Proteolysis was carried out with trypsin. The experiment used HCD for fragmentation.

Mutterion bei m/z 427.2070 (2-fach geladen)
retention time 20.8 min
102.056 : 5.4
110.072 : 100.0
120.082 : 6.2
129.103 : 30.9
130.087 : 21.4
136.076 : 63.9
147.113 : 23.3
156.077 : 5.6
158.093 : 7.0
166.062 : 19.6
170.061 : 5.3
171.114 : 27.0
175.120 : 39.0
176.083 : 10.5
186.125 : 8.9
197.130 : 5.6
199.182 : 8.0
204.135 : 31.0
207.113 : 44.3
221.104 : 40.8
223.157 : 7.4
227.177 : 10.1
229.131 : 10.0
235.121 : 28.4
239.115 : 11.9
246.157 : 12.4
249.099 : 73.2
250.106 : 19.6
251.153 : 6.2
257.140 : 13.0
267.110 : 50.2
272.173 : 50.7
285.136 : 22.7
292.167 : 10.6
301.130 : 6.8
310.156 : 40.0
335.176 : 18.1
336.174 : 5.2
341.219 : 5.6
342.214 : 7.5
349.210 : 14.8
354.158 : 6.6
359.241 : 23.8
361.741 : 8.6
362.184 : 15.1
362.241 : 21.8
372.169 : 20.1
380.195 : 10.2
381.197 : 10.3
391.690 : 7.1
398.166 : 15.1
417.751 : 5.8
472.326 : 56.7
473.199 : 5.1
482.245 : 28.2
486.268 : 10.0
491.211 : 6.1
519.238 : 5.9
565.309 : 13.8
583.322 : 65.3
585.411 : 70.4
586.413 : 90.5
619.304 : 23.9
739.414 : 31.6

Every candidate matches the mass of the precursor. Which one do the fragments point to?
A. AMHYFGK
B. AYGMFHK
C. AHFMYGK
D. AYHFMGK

Option D.

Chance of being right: 0.99
Ions assigned:
ion	m/z
imm. H	110.07
imm. F	120.08
y1-H2O	129.10
y1-NH3	130.09
imm. Y	136.08
y1	147.11
y2-H2O	186.13
y2	204.14
a2	207.11
y5(2+)	310.16
y3	335.18
b6(2+)	354.16
b3	372.17
y6(2+)	391.69
int HFMG	473.20
y4	482.25
b4	519.24
y5	619.30